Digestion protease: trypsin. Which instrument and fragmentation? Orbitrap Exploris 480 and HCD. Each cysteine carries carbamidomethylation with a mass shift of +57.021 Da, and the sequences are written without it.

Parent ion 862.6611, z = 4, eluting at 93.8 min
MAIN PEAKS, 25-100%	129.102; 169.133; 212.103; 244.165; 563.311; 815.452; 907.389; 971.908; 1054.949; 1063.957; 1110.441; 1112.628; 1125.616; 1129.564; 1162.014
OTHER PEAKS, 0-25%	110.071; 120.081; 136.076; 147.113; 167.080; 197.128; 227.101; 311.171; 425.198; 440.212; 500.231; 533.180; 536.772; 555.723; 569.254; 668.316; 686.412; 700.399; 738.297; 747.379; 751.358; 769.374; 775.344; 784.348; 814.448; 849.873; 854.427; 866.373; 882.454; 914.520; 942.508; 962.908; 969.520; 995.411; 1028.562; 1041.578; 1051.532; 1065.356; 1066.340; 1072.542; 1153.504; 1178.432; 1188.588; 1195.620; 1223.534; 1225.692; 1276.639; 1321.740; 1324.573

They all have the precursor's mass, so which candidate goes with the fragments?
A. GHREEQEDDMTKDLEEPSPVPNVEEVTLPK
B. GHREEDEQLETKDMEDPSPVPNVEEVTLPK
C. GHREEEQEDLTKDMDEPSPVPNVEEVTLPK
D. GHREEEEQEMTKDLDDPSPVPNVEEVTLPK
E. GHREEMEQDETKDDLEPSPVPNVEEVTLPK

Option C, GHREEEQEDLTKDMDEPSPVPNVEEVTLPK. Matching the b and y ions to the spectrum gives 15 for A, 16 for B, 21 for C, 13 for D and 13 for E.

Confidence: high
Labelled peaks:
* 147.113 = y1
* 244.165 = y2
* 686.412 = y6
* 815.452 = y7
* 914.520 = y8
* 1028.562 = y9
* 1125.616 = y10
* 563.311 = y10 2+
* 1321.740 = y12
* 866.373 = b7
* 995.411 = b8
* 1110.441 = b9
* 555.723 = b9 2+
* 1223.534 = b10
* 1324.573 = b11
* 784.348 = b13 2+
* 849.873 = b14 2+
* 907.389 = b15 2+
* 971.908 = b16 2+
* 1063.957 = b18 2+
* 1162.014 = b20 2+
* 129.102 = y1-H2O
* 775.344 = b13-H2O 2+
* 962.908 = b16-H2O 2+
* 1054.949 = b18-H2O 2+
* 1153.504 = b20-NH3 2+
* 169.133 = int. PV-CO
* 197.128 = int. PV
* 212.103 = int. PN
* 227.101 = int. EP
* 311.171 = int. VPN
* 440.212 = int. PNVE
* 569.254 = int. PNVEE
* 110.071 = Imm-H
Probable second peptide in the scan: DM[+15.9949]HGDSEYNIMFGPDICGPGTKK (3+), giving y7 747.379, b9 1065.356, y10 1072.542, y11 1129.564, y12 1276.639